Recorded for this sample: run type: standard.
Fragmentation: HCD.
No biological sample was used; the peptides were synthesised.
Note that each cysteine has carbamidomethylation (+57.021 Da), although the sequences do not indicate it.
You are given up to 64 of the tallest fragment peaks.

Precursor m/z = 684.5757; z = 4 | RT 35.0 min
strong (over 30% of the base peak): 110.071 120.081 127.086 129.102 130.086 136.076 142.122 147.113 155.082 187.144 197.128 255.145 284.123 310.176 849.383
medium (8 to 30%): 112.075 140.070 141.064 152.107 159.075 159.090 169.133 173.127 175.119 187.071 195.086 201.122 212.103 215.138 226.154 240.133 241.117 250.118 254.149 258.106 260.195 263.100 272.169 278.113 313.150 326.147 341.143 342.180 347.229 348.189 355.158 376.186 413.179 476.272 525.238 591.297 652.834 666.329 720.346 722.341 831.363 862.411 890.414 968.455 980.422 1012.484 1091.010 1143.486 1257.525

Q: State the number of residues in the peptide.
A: 26 residues in total.

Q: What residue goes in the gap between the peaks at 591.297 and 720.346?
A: The separation is 129.049, consistent with glutamate (E) at residue mass 129.043.

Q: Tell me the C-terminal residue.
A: Lysine, K.

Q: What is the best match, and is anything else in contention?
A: LTGPGEASSGVGHSLKNYMEEDESLK, probability 99%

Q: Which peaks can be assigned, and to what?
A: imm H 110.07; y1-H2O 129.10; y1-NH3 130.09; imm Y 136.08; y1 147.11; a2 187.14; b2-H2O 197.13; int. GPG 212.10; b2 215.14; b3-H2O 254.15; int. GEA 258.11; y2 260.20; int. PGE 284.12; int. TGPG 313.15; int. GPGE 341.14; y3 347.23; int. PGEA 355.16; y4 476.27; y5 591.30; y6 720.35; y7 849.38; y15++ 890.41; y17++ 968.46; y8 980.42; y20++ 1091.01; y9 1143.49; y10 1257.53

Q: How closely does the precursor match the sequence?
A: The calculated m/z is 684.5762, so the error is -0.7 ppm.

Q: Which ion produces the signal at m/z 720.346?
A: Identity of m/z 720.346: y6 - the last 6 residues (EDESLK), charge 1+.

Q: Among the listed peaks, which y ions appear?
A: y1, y2, y3, y4, y5, y6, y7, y8, y9, y10, y15, y17 and y20.